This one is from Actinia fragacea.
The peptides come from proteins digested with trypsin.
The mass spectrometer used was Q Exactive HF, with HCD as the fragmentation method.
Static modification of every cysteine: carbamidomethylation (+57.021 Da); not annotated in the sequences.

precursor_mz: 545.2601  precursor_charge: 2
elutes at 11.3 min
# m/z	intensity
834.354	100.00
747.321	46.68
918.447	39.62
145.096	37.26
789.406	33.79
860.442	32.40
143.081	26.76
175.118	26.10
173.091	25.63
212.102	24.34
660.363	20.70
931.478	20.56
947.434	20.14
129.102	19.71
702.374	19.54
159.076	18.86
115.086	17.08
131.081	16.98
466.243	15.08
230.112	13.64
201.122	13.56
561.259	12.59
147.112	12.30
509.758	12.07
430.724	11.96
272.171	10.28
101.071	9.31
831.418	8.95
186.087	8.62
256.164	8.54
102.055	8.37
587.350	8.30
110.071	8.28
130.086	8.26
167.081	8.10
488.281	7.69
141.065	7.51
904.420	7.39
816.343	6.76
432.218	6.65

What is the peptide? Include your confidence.
AALSGEEQER
Assignment confidence: almost certain

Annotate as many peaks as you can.
y1 = 175.118 | y3 = 432.218 | y4 = 561.259 | y6 = 747.321 | y7 = 834.354 | y8 = 947.434 | b2 = 143.081 | b3 = 256.164 | y7-18 = 816.343 | a2 = 115.086 | imm. Q = 101.071 | imm. E = 102.055

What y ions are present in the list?
y1, y3, y4, y6, y7 and y8.